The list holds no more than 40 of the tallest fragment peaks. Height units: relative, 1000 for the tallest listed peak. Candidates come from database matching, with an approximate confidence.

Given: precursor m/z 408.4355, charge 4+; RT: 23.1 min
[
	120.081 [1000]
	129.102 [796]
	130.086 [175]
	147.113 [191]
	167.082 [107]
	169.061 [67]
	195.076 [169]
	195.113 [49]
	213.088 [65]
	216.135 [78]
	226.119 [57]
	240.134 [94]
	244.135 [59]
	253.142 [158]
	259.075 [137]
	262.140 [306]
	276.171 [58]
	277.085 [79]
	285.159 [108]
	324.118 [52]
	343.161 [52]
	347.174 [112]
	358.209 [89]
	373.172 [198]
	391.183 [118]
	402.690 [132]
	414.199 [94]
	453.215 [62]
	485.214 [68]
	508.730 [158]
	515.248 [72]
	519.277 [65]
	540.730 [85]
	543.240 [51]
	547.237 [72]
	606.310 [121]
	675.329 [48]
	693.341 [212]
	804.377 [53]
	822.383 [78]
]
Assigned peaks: 120.081 [Imm-F], 129.102 [y1-H2O], 262.140 [y2], 693.341 [y6], 373.172 [y3-H2O], 147.113 [y1], 130.086 [y1-NH3], 259.075 [int(EM(+15.99)-H2O)], 402.690 [y7-H2O++], 606.310 [y5], 391.183 [y3], 347.174 [y6++], 540.730 [y9-H2O++], 277.085 [int(EM(+15.99))], 216.135 [int(SK)], 822.383 [y7], 485.214 [y8++], 519.277 [y4], 453.215 [y8-CH4SO++], 276.171 [b2], 804.377 [y7-H2O], 675.329 [y6-H2O]
Leading candidate: FKEGAEM(+15.99)ESSKEDK 0.99
Mods: oxidation on M7
Chemical formula: C67H107N17O28S
Calculated monoisotopic mass: 1629.7192 Da
Mass error: -3.9 ppm
Matched intensity: 73%
Bonds covered: 9 of 13
Taxon: Homo sapiens
Neutral mass: 1629.713 Da
Residues the ladder does not order: F1-K2, E3-E6

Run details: Origin (species): Homo sapiens. The sample was digested using trypsin. Fragmentation type: HCD.